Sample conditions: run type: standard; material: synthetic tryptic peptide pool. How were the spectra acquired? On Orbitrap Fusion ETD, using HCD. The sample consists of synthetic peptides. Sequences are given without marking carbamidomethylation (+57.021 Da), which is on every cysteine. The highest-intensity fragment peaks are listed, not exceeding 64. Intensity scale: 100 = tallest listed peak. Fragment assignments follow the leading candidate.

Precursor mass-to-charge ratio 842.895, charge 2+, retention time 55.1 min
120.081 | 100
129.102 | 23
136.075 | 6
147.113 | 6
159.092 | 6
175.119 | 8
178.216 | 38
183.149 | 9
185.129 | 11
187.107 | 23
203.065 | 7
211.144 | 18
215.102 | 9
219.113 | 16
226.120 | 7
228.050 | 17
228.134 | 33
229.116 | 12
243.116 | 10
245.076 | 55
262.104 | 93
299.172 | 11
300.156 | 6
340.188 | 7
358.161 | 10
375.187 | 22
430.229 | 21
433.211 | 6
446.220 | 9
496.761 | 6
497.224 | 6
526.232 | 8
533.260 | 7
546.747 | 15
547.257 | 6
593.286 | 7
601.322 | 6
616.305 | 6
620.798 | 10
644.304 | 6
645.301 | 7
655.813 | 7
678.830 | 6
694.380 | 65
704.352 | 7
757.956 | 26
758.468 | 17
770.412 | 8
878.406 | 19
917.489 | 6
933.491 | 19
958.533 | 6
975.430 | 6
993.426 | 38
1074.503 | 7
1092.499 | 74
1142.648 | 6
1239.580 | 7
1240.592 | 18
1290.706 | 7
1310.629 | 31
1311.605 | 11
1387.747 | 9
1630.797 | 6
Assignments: 120.08 is F immonium; 262.10 is y2; 1092.50 is b9; 245.08 is y2-NH3; 993.43 is b8; 228.13 is int. LN; 1310.63 is b11; 187.11 is a2; 375.19 is y3; 878.41 is b7; 219.11 is int. FA; 546.75 is b9^2; 299.17 is int. ALN; 185.13 is int. AL; 358.16 is y3-NH3; 446.22 is y4; 215.10 is b2; 655.81 is b11^2; 1239.58 is b10; 593.29 is y5; 1074.50 is b9-H2O; 159.09 is W immonium; 975.43 is b8-H2O; 644.30 is b5; 433.21 is int. DVFA; 616.31 is a5; 497.22 is b8^2; 547.26 is b9^2 13C
Top candidate: DVDKWSFDVFALNE
Estimated confidence: confident
Modified residues: none | Molecular formula: C78H109N17O25 | Calculated mass: 1683.7781 Da | Neutral mass: 1683.775 Da | Specificity: one end was not made by the enzyme | Order taken from the database: D1-V2, D3-W5, S6-F7, N13-E14